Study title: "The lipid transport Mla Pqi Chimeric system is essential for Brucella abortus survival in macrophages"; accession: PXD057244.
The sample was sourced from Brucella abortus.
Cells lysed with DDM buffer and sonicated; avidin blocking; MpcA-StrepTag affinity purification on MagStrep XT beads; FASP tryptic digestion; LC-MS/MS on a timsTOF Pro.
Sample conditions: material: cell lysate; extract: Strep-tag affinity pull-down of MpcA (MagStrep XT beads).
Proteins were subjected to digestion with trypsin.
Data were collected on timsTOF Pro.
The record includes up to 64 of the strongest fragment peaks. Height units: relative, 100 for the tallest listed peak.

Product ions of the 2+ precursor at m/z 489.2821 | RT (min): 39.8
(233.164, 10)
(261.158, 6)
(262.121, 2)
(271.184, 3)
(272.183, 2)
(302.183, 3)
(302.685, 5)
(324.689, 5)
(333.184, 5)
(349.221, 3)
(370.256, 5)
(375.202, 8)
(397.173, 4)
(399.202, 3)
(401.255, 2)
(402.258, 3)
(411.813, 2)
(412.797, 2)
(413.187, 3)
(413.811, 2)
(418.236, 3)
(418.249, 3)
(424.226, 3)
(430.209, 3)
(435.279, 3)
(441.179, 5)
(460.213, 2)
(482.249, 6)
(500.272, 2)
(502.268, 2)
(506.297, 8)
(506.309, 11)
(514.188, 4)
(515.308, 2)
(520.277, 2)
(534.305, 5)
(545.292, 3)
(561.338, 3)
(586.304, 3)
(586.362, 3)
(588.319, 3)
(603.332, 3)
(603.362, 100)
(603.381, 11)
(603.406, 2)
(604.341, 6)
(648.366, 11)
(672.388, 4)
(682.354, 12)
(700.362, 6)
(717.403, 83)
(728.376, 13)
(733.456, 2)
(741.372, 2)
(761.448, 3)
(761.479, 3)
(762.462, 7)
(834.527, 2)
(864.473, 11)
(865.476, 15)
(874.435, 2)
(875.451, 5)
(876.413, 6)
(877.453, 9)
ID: LFNPAFLR
Estimated probability: 0.99
Competing matches: none
Mods: none | Formula: C48H72N12O10 | Calculated mass: 976.5494 Da | Error: +0.2 ppm | Stretches of unproven order: A5-R8
Labelled peaks: 506.309 y(4), 603.362 y(5), 302.183 y(5)(2+), 717.403 y(6), 864.473 y(7), 261.158 b(2), 375.202 b(3), 418.249 y(3)-17, 424.226 y(7)-17(2+), 233.164 a(2), 262.121 int FN, 430.209 int FNPA